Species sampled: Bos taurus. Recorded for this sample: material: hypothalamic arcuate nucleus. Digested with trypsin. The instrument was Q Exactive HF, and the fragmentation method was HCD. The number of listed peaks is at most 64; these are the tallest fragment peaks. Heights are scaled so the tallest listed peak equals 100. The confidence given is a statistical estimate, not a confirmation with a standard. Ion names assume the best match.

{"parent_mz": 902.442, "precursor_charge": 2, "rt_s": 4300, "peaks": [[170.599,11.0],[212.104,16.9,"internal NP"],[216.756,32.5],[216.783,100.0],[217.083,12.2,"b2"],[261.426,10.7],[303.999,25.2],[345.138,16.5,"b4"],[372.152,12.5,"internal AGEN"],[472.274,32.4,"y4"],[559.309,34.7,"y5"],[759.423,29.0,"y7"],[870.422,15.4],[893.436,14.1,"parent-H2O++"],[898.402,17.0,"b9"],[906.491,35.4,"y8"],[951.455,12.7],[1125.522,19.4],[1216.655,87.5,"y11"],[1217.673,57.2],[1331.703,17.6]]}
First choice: TDAGENPNVFSLSPVEK
Certainty: 90%
Molecular formula: C78H122N20O29 | Bond coverage: 7 of 16 | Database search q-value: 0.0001 | From protein: Phosphatidylinositol transfer protein membrane associated 2 (PITPNM2, A0A3Q1MUM3) | Taxon: Bos taurus | Precursor neutral mass: 1802.869 Da